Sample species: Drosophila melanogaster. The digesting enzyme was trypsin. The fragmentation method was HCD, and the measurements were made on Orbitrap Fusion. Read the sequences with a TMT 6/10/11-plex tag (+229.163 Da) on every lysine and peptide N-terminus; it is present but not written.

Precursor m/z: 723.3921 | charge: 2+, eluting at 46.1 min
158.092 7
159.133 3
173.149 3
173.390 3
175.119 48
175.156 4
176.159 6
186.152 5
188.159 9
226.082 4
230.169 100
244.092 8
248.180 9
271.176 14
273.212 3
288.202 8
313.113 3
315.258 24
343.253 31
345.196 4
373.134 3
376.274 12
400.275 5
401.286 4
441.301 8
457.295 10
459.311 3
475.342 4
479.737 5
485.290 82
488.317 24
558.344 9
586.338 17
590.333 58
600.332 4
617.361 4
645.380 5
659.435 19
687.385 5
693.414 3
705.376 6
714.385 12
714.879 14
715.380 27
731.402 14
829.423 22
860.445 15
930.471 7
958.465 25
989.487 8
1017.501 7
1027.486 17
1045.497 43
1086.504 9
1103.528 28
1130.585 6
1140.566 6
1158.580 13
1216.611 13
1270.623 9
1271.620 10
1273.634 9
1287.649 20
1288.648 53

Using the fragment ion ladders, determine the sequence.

Charge 2+ and m/z 723.3921 put the neutral mass of the precursor at 1444.770 Da.

With water plus a proton (19.018) as the starting point, the y ladder from the C-terminus reads:
y1 175.119: +156.101 = R
y2 288.202: +113.083 = L/I
y3 401.286: +113.084 = L/I
y4 488.317: +87.031 = S
y5 617.361: +129.044 = E
y6 731.402: +114.041 = N
y7 860.445: +129.043 = E
y8 989.487: +129.042 = E
y9 1103.528: +114.041 = N
Intact peptide (MH+) less the final y ion: 342.25 = L/I with the terminal +229.16

b series read N-terminus first; origin at a proton (1.007):
b1 343.253: +342.246 = L/I with the terminal +229.16
b2 457.295: +114.042 = N
b3 586.338: +129.043 = E
b4 715.380: +129.042 = E
b5 829.423: +114.043 = N
b6 958.465: +129.042 = E
b7 1045.497: +87.032 = S
b8 1158.580: +113.083 = L/I
Beyond the last b ion, up to the whole peptide (MH+, less water): 269.19 = perhaps L/I + R (order unknown)

The matched sequence, LNEENESIIR, has a theoretical mass of 1444.772 Da. Caveat: nothing in these steps tells L from I.

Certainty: 99%
Peak identities:
  158.09 y1-NH3
  175.12 y1
  226.08 internal NE-H2O
  230.17 tag ion
  244.09 internal NE
  271.18 y2-NH3
  288.20 y2
  315.26 a1
  343.25 b1
  373.13 internal NEE
  401.29 y3
  457.30 b2
  488.32 y4
  558.34 a3
  586.34 b3
  600.33 y5-NH3
  617.36 y5
  687.39 a4
  714.39 precursor-H2O 2+
  714.88 precursor-NH3 2+
  715.38 b4
  731.40 y6
  829.42 b5
  860.45 y7
  930.47 a6
  958.47 b6
  989.49 y8
  1017.50 a7
  1027.49 b7-H2O
  1045.50 b7
  1086.50 y9-NH3
  1103.53 y9
  1130.59 a8
  1140.57 b8-H2O
  1158.58 b8